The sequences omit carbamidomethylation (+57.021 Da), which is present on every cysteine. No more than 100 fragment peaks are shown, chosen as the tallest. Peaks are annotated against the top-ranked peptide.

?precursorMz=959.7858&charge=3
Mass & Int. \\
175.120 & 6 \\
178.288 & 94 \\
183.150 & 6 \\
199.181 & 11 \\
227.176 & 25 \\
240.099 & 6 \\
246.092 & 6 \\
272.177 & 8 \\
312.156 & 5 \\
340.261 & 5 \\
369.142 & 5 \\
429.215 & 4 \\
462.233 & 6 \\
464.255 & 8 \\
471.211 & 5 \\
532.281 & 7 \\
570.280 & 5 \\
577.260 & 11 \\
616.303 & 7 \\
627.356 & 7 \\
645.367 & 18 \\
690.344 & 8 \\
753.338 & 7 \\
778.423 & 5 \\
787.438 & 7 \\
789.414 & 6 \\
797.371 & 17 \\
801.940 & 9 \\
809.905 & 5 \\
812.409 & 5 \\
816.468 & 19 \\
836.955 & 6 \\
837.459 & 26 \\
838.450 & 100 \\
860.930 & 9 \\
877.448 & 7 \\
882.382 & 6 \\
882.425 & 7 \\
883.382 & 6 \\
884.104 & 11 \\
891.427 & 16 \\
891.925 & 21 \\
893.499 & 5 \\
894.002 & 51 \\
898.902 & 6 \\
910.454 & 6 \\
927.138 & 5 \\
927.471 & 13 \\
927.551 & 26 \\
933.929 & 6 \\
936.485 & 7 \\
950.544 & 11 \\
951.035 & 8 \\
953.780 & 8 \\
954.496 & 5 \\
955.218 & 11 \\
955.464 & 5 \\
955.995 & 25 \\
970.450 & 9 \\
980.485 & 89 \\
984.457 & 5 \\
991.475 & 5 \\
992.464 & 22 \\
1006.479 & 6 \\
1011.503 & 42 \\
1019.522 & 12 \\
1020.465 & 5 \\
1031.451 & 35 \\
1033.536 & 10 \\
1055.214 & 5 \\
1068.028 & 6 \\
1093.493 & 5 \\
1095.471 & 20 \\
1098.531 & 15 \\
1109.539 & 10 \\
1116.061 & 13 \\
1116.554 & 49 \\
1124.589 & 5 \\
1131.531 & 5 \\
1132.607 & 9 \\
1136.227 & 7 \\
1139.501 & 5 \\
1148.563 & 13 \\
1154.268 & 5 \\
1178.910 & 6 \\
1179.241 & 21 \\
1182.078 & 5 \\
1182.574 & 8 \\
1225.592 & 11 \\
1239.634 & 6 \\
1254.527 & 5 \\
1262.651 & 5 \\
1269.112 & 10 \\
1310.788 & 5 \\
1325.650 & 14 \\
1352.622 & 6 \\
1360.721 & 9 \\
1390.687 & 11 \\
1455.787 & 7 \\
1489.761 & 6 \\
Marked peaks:
797.371	y7
910.454	y8 +I
1011.503	y9 +T
1124.589	y10 +I
1006.479	y19++
1131.531	y21++ +SY
616.303	b5
1139.501	b10
1254.527	b11 +D
860.930	y16-H2O++
953.780	parent-H2O+++
Best hit: LMEEISYDASDLSGQNITIDADYVSK
Confidence: 90%
PTMs: none
Formula: C123H193N29O48S
Precursor mass error: +2.9 ppm
Share of listed intensity explained: 9%
Cleavages seen: 8 of 25
Protein match: ATP-dependent protease ATPase subunit HslU (hslU, P0A6H6)
Protein positions: 402-427
Organism: Escherichia coli
Observed mass: 2876.336 Da

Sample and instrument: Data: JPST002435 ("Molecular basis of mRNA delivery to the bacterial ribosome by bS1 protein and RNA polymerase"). In terms of species, the sample is from Escherichia coli. Whole-cell cross-linking of E. coli, RpoB pull-down, digestion, peptide size-exclusion chromatography fractionation; LC-MS/MS on Orbitrap Fusion Lumos. Proteins were cut into peptides with trypsin. Run on Orbitrap Fusion Lumos, fragmented with HCD.